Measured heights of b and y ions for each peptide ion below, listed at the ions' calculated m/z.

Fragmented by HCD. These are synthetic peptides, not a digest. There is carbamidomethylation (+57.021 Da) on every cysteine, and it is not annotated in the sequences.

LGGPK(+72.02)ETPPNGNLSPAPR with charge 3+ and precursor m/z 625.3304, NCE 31
171.1128 = 5 [b2]; 172.1080 = 10 [y3++]; 175.1190 = 52 [y1]; 220.6344 = 30 [y4++]; 228.1343 = 24 [b3]; 264.1505 = 10 [y5++];
272.1717 = 29 [y2]; 343.2088 = 13 [y3]; 440.2616 = 100 [y4]; 475.2531 = 5 [b9++]; 511.7725 = 27 [y10++]; 525.3031 = 10 [b5];
527.2936 = 70 [y5]; 532.2745 = 19 [b10++]; 560.2989 = 52 [y11++]; 640.3777 = 42 [y6]; 654.3457 = 14 [b6]; 674.3488 = 14 [b13++];
675.3441 = 8 [y13++]; 754.4206 = 6 [y7]; 755.3934 = 21 [b7]; 775.4021 = 88 [y14++]; 811.4421 = 12 [y8]; 850.4361 = 10 [b17++];
852.4392 = 10 [y16++]; 852.4462 = 10 [b8]; 880.9500 = 3 [y17++]; 925.4850 = 14 [y9]; 1022.5378 = 16 [y10]; 1063.5419 = 3 [b10];
1119.5906 = 2 [y11]; 1120.5634 = 4 [b11]; 1234.6062 = 4 [b12]

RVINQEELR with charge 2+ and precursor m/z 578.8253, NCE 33
175.1190 = 46 [y1]; 256.1768 = 2 [b2]; 288.2030 = 86 [y2]; 306.1848 = 2 [b5++]; 369.2609 = 7 [b3]; 370.7061 = 1 [b6++];
417.2456 = 16 [y3]; 435.2274 = 2 [b7++]; 483.3038 = 6 [b4]; 546.2882 = 3 [y4]; 611.3624 = 10 [b5]; 674.3468 = 4 [y5];
740.4050 = 24 [b6]; 788.3897 = 16 [y6]; 869.4476 = 100 [b7]; 901.4738 = 25 [y7]; 982.5316 = 20 [b8]; 1000.5422 = 31 [y8]

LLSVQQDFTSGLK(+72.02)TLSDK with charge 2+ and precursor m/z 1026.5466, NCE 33
147.1128 = 44 [y1]; 227.1754 = 89 [b2]; 262.1397 = 17 [y2]; 314.2074 = 92 [b3]; 349.1718 = 81 [y3]; 413.2758 = 21 [b4];
462.2558 = 41 [y4]; 563.3035 = 83 [y5]; 745.3985 = 19 [b13++]; 763.4196 = 57 [y6]; 933.5251 = 84 [y8]; 1020.5572 = 76 [y9];
1121.6049 = 100 [y10]; 1268.6732 = 82 [y11]; 1383.7002 = 94 [y12]; 1511.7588 = 57 [y13]; 1639.8174 = 28 [y14]

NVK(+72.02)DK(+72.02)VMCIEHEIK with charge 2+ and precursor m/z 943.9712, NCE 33
147.1128 = 30 [y1]; 214.1186 = 40 [b2]; 260.1969 = 33 [y2]; 389.2395 = 18 [y3]; 414.2347 = 100 [b3]; 526.2984 = 91 [y4];
529.2617 = 35 [b4]; 655.3409 = 46 [y5]; 729.3777 = 38 [b5]; 768.4250 = 39 [y6]; 828.4462 = 9 [b6]; 1361.6439 = 14 [b10];
1740.8295 = 18 [b13]

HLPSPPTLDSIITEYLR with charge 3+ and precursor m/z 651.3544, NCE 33
175.1190 = 14 [y1]; 251.1503 = 33 [b2]; 266.6476 = 8 [b5++]; 288.2030 = 4 [y2]; 315.1739 = 3 [b6++]; 348.2030 = 1 [b3];
365.6978 = 5 [b7++]; 422.2398 = 2 [b8++]; 435.2350 = 23 [b4]; 451.2664 = 16 [y3]; 479.7533 = 2 [b9++]; 523.2693 = 5 [b10++];
532.2878 = 4 [b5]; 580.3090 = 21 [y4]; 629.3406 = 1 [b6]; 681.3566 = 73 [y5]; 730.3882 = 17 [b7]; 751.3985 = 3 [b14++];
759.4141 = 5 [y13++]; 794.4407 = 100 [y6]; 843.4723 = 7 [b8]; 907.5247 = 15 [y7]; 958.4993 = 7 [b9]; 994.5568 = 18 [y8];
1045.5312 = 19 [b10]; 1109.5837 = 23 [y9]; 1158.6154 = 8 [b11]; 1222.6677 = 4 [y10]; 1271.6995 = 1 [b12]; 1323.7155 = 3 [y11];
1420.7682 = 2 [y12]

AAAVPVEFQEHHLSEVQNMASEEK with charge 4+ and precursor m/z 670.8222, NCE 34
143.0815 = 56 [b2]; 147.1128 = 17 [y1]; 214.1186 = 100 [b3]; 276.1554 = 16 [y2]; 313.1870 = 14 [b4]; 405.1980 = 3 [y3];
492.2300 = 26 [y4]; 563.2672 = 42 [y5]; 626.2797 = 2 [y11++]; 682.8218 = 2 [y12++]; 694.3076 = 16 [y6]; 730.3530 = 4 [b20+++];
751.3512 = 8 [y13++]; 757.6830 = 2 [y19+++]; 790.0340 = 13 [y20+++]; 808.3505 = 33 [y7]; 819.8807 = 5 [y14++]; 823.4021 = 2 [b15++];
936.4091 = 10 [y8]; 1021.9655 = 12 [y17++]; 1035.4775 = 5 [y9]; 1086.4867 = 25 [y18++]; 1136.0210 = 10 [y19++]; 1164.5201 = 5 [y10];
1184.5474 = 8 [y20++]; 1251.5521 = 19 [y11]; 1316.6382 = 2 [b12]; 1364.6362 = 13 [y12]; 1501.6952 = 6 [y13]

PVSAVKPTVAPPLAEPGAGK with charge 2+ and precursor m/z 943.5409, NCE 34
147.1128 = 6 [y1]; 197.1284 = 25 [b2]; 204.1343 = 10 [y2]; 275.1714 = 9 [y3]; 284.1605 = 26 [b3]; 332.1928 = 8 [y4];
355.1976 = 82 [b4]; 429.2456 = 98 [y5]; 454.2660 = 36 [b5]; 558.2882 = 10 [y6]; 582.3610 = 14 [b6]; 629.3253 = 8 [y7];
716.9116 = 6 [y15++]; 839.4622 = 8 [y9]; 879.5298 = 7 [b9]; 936.5149 = 100 [y10]; 950.5670 = 25 [b10]; 1007.5520 = 19 [y11];
1304.7208 = 69 [y14]; 1328.7937 = 5 [b14]; 1432.8158 = 15 [y15]; 1457.8362 = 16 [b15]; 1531.8843 = 4 [y16]

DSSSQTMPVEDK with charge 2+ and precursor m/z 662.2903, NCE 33
147.1128 = 50 [y1]; 203.0663 = 18 [b2]; 262.1397 = 24 [y2]; 290.0983 = 4 [b3]; 391.1823 = 14 [y3]; 490.2508 = 5 [y4];
587.3035 = 100 [y5]; 606.2366 = 5 [b6]; 718.3440 = 28 [y6]; 819.3917 = 35 [y7]; 947.4503 = 8 [y8]; 1034.4823 = 19 [y9];
1121.5143 = 8 [y10]

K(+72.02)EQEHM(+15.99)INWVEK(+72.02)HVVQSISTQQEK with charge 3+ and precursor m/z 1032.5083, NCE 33
147.1128 = 45 [y1]; 276.1554 = 12 [y2]; 330.1660 = 30 [b2]; 404.2140 = 14 [y3]; 458.2245 = 14 [b3]; 587.2672 = 12 [b4];
633.3203 = 30 [y5]; 642.7875 = 17 [b9++]; 692.3650 = 21 [y12++]; 720.3522 = 58 [y6]; 724.3260 = 14 [b5]; 833.4363 = 15 [y7];
920.4683 = 44 [y8]; 925.4305 = 49 [b13++]; 974.9647 = 12 [b14++]; 999.5182 = 15 [y16++]; 1024.4989 = 14 [b15++]; 1048.5270 = 45 [y9];
1056.5397 = 14 [y17++]; 1098.4884 = 14 [b8]; 1147.5953 = 100 [y10]; 1246.6637 = 51 [y11]; 1284.5677 = 16 [b9]; 1383.7227 = 25 [y12];
1512.6787 = 15 [b11]

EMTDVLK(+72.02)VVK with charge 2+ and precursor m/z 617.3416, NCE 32
147.1128 = 63 [y1]; 246.1812 = 28 [y2]; 261.0904 = 37 [b2]; 345.2496 = 23 [y3]; 362.1380 = 1 [b3]; 379.2627 = 5 [y6++];
477.1650 = 1 [b4]; 487.3000 = 3 [y8++]; 494.7546 = 1 [b8++]; 545.3657 = 51 [y4]; 552.8203 = 1 [y9++]; 576.2334 = 1 [b5];
658.4498 = 100 [y5]; 757.5182 = 44 [y6]; 872.5452 = 61 [y7]; 973.5928 = 68 [y8]; 988.5020 = 2 [b8]

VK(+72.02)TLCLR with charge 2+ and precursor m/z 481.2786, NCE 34
175.1190 = 100 [y1]; 288.2030 = 17 [y2]; 300.1918 = 28 [b2]; 401.2395 = 12 [b3]; 674.3542 = 16 [b5]

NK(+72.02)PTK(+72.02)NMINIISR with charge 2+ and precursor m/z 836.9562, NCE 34
175.1190 = 26 [y1]; 262.1510 = 6 [y2]; 315.1663 = 35 [b2]; 375.2350 = 7 [y3]; 412.2191 = 3 [b3]; 488.3191 = 4 [y4];
513.2667 = 4 [b4]; 602.3621 = 10 [y5]; 679.8766 = 18 [y11++]; 715.4461 = 8 [y6]; 779.9347 = 3 [y12++]; 846.4866 = 12 [y7];
958.4662 = 2 [b7]; 960.5295 = 25 [y8]; 1160.6456 = 16 [y9]; 1261.6932 = 12 [y10]; 1358.7461 = 100 [y11]

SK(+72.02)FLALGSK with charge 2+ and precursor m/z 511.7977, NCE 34
147.1128 = 15 [y1]; 234.1448 = 10 [y2]; 288.1554 = 43 [b2]; 291.1663 = 35 [y3]; 404.2504 = 23 [y4]; 435.2238 = 14 [b3];
468.2816 = 5 [y8++]; 475.2875 = 32 [y5]; 588.3715 = 35 [y6]; 619.3450 = 7 [b5]; 735.4399 = 100 [y7]